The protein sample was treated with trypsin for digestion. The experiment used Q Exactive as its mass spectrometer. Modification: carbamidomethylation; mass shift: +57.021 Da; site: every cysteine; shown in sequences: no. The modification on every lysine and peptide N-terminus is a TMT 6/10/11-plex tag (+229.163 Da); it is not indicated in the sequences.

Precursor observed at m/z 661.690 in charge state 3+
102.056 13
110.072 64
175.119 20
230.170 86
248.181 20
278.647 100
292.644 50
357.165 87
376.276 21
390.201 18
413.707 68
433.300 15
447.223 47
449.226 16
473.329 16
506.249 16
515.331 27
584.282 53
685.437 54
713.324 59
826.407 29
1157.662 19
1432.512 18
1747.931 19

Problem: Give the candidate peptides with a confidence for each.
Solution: CGHELANSTVGILGLGR - 0.99

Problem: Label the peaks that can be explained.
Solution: Imm-E 102.056 | Imm-H 110.072 | y1 175.119 | tag ion 230.170 | b3(2+) 292.644 | b4(2+) 357.165 | b1 390.201 | b5(2+) 413.707 | b2 447.223 | b6(2+) 449.226 | b7(2+) 506.249 | y5 515.331 | b3 584.282 | y7 685.437 | b4 713.324 | b5 826.407 | y12 1157.662

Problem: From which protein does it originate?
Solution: Glyoxylate reductase/hydroxypyruvate reductase (grhprb, F1QYH7), residues 180 to 196.

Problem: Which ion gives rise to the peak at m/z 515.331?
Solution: The peak at m/z 515.331 is the ion y5, which here means the last 5 residues (LGLGR), charge 1+.